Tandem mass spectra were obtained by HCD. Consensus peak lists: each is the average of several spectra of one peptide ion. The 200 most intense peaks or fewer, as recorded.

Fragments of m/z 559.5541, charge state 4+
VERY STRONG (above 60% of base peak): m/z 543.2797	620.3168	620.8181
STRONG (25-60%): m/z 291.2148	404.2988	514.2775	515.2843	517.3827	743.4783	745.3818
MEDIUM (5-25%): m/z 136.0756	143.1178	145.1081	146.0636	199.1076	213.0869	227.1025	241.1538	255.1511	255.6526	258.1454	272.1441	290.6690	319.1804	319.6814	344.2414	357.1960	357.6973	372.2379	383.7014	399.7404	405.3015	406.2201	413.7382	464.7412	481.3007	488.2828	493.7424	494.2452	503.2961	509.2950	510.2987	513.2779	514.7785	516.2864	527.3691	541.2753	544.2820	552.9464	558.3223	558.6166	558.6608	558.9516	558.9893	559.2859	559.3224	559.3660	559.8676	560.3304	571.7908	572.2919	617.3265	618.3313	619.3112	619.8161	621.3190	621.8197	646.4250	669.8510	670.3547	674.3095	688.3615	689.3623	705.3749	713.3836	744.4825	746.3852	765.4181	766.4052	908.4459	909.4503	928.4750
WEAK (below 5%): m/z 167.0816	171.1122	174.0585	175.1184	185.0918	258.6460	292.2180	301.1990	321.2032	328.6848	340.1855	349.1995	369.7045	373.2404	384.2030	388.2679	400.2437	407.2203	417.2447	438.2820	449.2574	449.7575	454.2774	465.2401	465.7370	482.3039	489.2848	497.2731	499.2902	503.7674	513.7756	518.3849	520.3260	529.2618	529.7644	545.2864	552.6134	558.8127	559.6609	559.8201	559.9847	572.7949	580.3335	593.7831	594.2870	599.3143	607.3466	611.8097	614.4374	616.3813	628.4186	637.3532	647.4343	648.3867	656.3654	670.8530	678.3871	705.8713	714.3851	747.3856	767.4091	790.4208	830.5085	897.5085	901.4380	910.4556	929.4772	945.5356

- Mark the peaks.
  y1+ +R (175.1184), y3+ +C[+57.0215]K[+144.1021] (607.3466), y4+ +A (678.3871), y5+ +S (765.4181), y6+ +Y (928.4750), y6++ (464.7412), y7++ +V (514.2775), y8++ +D (571.7908), y9++ +P (620.3168), y10++ +V (669.8510), y11++ +A (705.3749), y13++ +GI (790.4208), b2+ +[+144.1021]-GF (349.1995), b3+ +G (406.2201), b4+ +H (543.2797), b4++ (272.1441), b5+ +I (656.3654), b5++ (328.6848), b6+ +G (713.3836), b6++ (357.1960), b7++ +I (413.7382), b8+ +A (897.5085), b8++ (449.2574), y9-NH3++ (611.8097), a2+ (321.2032), a4+ (515.2843), imm Y (136.0756), intact tag (145.1081), b6++ isotope (357.6973), b3+ isotope (407.2203), b8++ isotope (449.7575), y6++ isotope (465.2401), y6++ 2nd isotope (465.7370), y7++ isotope (514.7785), a4+ isotope (516.2864), b4+ isotope (544.2820), b4+ 2nd isotope (545.2864), y8++ isotope (572.2919), y8++ 2nd isotope (572.7949), y9++ isotope (620.8181), y9++ 2nd isotope (621.3190), y9++ 3rd isotope (621.8197), y10++ isotope (670.3547), y10++ 2nd isotope (670.8530), y11++ isotope (705.8713), b6+ isotope (714.3851), y6+ isotope (929.4772)

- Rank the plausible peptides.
  [+144.1021]-GFGHIGIAVPDVYSAC[+57.0215]K[+144.1021]R [0.99]

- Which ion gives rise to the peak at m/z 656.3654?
  The ion b5+ gives the peak at m/z 656.3654; it corresponds to the first 5 residues (GFGHI), charge 1+.